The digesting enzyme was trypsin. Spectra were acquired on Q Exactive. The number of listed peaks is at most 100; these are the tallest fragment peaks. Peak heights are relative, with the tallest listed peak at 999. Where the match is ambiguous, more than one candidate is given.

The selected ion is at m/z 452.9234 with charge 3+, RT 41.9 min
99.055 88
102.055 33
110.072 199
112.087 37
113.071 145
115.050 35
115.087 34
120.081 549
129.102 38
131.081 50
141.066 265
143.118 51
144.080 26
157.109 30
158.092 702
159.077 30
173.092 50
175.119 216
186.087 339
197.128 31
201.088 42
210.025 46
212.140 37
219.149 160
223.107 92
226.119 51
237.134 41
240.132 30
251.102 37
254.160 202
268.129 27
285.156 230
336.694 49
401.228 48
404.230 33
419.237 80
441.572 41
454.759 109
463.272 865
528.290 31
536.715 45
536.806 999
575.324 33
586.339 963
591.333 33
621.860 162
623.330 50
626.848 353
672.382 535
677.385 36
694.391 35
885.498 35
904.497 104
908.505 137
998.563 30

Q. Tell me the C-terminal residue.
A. Arginine, R.

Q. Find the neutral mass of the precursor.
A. 1355.748 Da. Working: subtract the proton mass 1.00728 from the m/z, then multiply by 3.

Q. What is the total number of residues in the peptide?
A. The peptide is 12 residues long.

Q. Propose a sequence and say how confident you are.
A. NAVFPRPPVFGR (prob. 99%)

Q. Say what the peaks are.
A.
y1 +R: 175.119
y5: 575.324
y6 +P: 672.382
y6 2+: 336.694
y8 2+ +PR: 463.272
y9 2+ +F: 536.806
y10 2+ +V: 586.339
y11 2+ +A: 621.860
b2 +NA: 186.087
b3 +V: 285.156
y1-H2O: 157.109
y8-NH3: 908.505
y8-NH3 2+: 454.759
y9-NH3 2+: 528.290
b3-NH3: 268.129
a2: 158.092
int(PV): 197.128
int(PR): 254.160
int(FPR): 401.228
immonium R-NH3: 112.087
immonium F: 120.081

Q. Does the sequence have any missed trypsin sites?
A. Zero.

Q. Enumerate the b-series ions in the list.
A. b2 and b3.